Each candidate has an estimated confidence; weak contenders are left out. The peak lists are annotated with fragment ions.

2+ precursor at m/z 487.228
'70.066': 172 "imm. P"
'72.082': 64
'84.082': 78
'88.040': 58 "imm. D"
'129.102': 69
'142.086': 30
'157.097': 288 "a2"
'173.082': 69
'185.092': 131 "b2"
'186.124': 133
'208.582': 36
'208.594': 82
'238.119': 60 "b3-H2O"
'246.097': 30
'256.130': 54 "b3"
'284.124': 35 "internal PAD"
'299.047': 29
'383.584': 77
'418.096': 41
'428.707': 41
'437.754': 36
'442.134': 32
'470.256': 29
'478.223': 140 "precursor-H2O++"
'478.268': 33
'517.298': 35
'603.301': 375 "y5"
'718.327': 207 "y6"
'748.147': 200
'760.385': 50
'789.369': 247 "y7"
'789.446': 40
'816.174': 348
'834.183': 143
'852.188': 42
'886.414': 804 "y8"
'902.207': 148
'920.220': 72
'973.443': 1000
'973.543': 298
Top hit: SPADHRGYA
How sure: very strong, 99%
Mods: none | Elemental formula: C41H60N14O14 | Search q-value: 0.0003 | From protein: Transcription factor SOX-4 (SOX4, Q06945) | Residues: 354-362 | Taxon: Homo sapiens | Residues the ladder does not order: H5-A9

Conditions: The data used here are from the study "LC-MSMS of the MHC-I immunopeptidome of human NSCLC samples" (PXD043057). The biological material was derived from Homo sapiens. The spectra come from peptides that were not subjected to protease digestion. What were the spectra measured on? orbitrap.